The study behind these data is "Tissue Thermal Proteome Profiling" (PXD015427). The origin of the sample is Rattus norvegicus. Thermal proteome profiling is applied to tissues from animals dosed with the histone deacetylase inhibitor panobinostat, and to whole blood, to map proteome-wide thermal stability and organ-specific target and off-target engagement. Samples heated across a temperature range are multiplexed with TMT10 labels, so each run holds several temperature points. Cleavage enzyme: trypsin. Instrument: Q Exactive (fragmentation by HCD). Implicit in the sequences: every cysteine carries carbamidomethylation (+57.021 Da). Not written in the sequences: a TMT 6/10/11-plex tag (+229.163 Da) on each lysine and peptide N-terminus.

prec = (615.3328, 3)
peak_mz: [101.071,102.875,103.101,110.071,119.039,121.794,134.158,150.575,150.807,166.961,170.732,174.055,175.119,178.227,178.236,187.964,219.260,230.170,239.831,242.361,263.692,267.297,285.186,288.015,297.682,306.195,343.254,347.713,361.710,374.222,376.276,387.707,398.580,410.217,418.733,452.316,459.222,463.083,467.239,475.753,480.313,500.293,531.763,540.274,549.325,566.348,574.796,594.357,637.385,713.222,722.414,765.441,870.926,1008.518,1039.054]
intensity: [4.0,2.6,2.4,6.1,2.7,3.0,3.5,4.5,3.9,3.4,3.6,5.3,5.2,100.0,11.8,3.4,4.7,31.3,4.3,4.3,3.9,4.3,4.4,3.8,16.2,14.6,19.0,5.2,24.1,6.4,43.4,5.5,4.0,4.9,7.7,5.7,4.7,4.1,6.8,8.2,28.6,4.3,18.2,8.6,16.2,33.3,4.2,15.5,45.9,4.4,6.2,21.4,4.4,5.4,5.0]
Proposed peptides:
1) IHNQNNEQAW(kyn)K	90%
Mods: oxidation to kynurenine on W10
Chemical formula: C74[13C]8H128N22[15N]2O24
Calculated monoisotopic mass: 1842.9742 Da
Error: +1.3 ppm
Explained intensity: 59%
Bonds covered: 10 of 10
Neutral mass: 1842.977 Da
Order not shown by the fragments: none
Ion assignments: y(1) 376.276, y(2) 566.348, y(3) 637.385, y(4) 765.441, b(1) 343.254, b(2) 480.313, b(3) 594.357, b(3)++ 297.682, b(4) 722.414, b(4)++ 361.710, b(5)++ 418.733, b(6)++ 475.753, b(7)++ 540.274, y(2)-NH3 549.325, b(5)-NH3++ 410.217, b(6)-NH3++ 467.239, b(7)-NH3++ 531.763, a(2) 452.316, imm. Q 101.071, imm. H 110.071, tag ion 230.170